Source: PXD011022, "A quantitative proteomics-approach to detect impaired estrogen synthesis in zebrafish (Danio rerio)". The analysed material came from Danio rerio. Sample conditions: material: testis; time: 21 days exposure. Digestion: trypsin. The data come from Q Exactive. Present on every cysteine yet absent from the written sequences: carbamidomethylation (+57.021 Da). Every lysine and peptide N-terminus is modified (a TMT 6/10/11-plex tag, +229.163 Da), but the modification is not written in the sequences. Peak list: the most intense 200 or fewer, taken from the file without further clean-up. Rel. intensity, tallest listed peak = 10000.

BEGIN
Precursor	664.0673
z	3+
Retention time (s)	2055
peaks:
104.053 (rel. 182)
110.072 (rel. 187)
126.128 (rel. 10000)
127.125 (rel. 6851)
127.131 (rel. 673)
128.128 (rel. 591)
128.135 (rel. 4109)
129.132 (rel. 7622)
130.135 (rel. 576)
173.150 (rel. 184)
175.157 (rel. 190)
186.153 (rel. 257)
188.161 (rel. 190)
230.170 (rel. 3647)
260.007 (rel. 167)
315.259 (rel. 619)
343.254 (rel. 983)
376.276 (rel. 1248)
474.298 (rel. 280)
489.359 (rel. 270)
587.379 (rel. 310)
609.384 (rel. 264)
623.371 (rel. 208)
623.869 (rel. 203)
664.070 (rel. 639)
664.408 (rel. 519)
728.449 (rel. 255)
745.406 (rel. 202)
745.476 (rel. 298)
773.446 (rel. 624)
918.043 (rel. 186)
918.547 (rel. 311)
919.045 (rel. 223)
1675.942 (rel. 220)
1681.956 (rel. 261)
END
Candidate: IMLADKDQQLK (0.99)
Modifications: only the fixed ones; Calculated monoisotopic mass: 1989.1901 Da; Error: -5.0 ppm; Bond coverage: 7 of 10; Observed mass: 1989.180 Da; Stretches of unproven order: A4-D5, K6-D7
Assignments: 126.128 [reporter ion], 129.132 [reporter ion], 127.125 [reporter ion], 128.135 [reporter ion], 230.170 [tag ion], 376.276 [y1], 343.254 [b1], 127.131 [reporter ion], 664.070 [parent(3+)], 773.446 [b5], 315.259 [a1], 128.128 [reporter ion], 130.135 [reporter ion], 664.408 [parent(3+) M+1], 587.379 [b3], 745.476 [y4], 474.298 [b2], 489.359 [y2], 609.384 [y6(2+)], 728.449 [y4-NH3], 623.371 [b7(2+)], 623.869 [b7(2+) M+1], 104.053 [Imm-M]